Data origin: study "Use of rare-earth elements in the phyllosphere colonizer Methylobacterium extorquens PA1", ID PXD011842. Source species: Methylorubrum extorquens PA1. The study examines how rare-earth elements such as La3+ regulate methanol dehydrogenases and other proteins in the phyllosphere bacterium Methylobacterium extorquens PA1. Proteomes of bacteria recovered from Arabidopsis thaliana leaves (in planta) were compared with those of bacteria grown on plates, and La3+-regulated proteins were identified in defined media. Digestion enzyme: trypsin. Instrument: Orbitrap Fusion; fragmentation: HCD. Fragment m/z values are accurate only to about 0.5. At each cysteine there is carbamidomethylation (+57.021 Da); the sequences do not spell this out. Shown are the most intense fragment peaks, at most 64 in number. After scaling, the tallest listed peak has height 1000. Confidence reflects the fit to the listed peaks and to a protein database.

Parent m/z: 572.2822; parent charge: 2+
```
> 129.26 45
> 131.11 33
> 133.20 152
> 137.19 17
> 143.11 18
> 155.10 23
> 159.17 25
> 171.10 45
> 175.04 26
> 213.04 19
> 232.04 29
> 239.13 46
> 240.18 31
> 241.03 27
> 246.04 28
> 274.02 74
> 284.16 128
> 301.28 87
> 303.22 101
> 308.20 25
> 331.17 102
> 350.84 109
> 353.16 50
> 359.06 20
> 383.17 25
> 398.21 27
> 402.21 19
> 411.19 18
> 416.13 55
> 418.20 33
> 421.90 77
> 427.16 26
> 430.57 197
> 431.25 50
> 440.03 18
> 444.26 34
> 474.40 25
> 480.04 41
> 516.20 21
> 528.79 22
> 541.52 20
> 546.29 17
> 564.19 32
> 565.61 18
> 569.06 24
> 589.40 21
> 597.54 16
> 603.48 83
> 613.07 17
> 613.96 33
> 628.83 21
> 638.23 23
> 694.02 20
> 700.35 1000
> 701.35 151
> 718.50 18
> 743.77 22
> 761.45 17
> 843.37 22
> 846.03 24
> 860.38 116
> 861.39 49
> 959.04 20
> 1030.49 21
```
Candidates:
1. LGLCPGQDAGR 99%
Elemental formula: C46H78N16O16S; Theoretical neutral mass: 1142.5502 Da; Mass error: -0.3 ppm; Matched intensity: 58%; Precursor neutral mass: 1142.550 Da
Interpreted peaks:
y7: 700.35
y8²⁺: 430.57
y7+i: 701.35
b3: 284.16
y8: 860.38
y7²⁺: 350.84
y3: 303.22
y6: 603.48
y8+i: 861.39
b2: 171.10
b4: 444.26
y4: 418.20
y2: 232.04
y1: 175.04
y8-NH3: 843.37
y10: 1030.49
a2: 143.11